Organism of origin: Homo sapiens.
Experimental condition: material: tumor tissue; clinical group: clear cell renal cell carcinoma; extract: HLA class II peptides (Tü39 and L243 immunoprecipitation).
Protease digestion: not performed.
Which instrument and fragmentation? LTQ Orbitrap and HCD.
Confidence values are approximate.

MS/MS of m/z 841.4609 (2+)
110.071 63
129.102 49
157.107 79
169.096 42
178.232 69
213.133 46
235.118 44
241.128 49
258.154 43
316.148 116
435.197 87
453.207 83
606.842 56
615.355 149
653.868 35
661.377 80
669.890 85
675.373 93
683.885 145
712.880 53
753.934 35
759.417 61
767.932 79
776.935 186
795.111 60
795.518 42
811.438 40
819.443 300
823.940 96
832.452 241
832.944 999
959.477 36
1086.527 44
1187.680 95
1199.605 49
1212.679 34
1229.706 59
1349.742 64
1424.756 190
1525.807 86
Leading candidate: RTPKIQVYSRHPAE (prob. 99%)
Modified residues: none | Calculated mass: 1680.9060 Da | Mass error: +0.7 ppm | Backbone bonds with an ion: 7 of 13 | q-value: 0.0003 | Protein: Beta-2-microglobulin (B2M, P61769) | Position in protein: 23-36 | Precursor neutral mass: 1680.907 Da | Order not fixed by the main ion series: P3-K4, Q6-R10, P12-A13
What each peak is: 316.148 is y3+ | 453.207 is y4+ | 1086.527 is y9+ | 1199.605 is y10+ | 1424.756 is y12+ | 712.880 is y12++ | 1525.807 is y13+ | 258.154 is b2+ | 1229.706 is b10+ | 615.355 is b10++ | 683.885 is b11++ | 767.932 is b13++ | 435.197 is y4-H2O+ | 241.128 is b2-NH3+ | 1212.679 is b10-NH3+ | 606.842 is b10-NH3++ | 1349.742 is b11-NH3+ | 675.373 is b11-NH3++ | 759.417 is b13-NH3++ | 832.452 is prec-H2O++ | 832.944 is prec-NH3++ | 169.096 is int(PA) | 235.118 is int(HP) | 110.071 is imm. H